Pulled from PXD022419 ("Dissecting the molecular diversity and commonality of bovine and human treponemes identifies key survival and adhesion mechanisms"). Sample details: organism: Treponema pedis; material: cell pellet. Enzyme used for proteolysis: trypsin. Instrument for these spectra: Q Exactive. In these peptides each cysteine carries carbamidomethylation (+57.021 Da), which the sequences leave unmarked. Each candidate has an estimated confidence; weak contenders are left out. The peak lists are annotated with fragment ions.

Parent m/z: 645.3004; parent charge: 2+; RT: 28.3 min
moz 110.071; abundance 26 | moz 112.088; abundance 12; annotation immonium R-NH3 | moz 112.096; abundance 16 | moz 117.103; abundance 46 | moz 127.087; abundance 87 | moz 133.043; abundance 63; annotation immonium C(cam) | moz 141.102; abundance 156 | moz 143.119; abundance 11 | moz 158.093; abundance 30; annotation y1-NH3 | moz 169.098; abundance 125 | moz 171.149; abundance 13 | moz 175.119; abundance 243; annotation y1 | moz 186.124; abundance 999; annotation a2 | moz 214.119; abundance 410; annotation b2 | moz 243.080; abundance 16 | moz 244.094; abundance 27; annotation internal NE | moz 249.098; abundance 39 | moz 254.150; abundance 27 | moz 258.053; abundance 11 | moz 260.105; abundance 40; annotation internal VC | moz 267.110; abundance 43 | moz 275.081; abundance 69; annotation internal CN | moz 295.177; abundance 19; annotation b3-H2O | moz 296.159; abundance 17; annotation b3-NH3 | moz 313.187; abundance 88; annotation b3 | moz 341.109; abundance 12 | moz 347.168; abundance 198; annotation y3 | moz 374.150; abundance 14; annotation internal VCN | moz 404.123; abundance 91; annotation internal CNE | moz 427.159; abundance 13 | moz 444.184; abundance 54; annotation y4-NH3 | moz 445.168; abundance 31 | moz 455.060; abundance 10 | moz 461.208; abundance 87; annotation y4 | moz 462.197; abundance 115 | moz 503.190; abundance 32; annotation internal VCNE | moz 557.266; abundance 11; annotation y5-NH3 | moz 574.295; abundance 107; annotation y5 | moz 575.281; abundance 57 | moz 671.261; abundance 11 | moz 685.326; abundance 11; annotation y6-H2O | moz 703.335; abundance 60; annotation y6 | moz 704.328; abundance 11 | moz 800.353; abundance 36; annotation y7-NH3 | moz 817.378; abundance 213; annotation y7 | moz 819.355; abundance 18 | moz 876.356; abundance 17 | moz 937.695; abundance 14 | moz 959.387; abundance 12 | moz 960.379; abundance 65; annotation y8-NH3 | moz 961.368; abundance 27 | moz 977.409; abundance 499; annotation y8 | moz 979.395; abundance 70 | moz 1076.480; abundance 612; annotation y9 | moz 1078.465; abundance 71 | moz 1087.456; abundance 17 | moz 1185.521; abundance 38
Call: NVVCNEINGDR
Conf.: very high
PTMs: only the fixed ones
Elemental formula: C50H84N18O20S
Calculated mass: 1288.5830 Da
Share of listed intensity explained: 78%
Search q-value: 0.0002
Protein match: Peptidase M16 domain-containing protein (TPE_0593, S6A825)
Observed mass: 1288.586 Da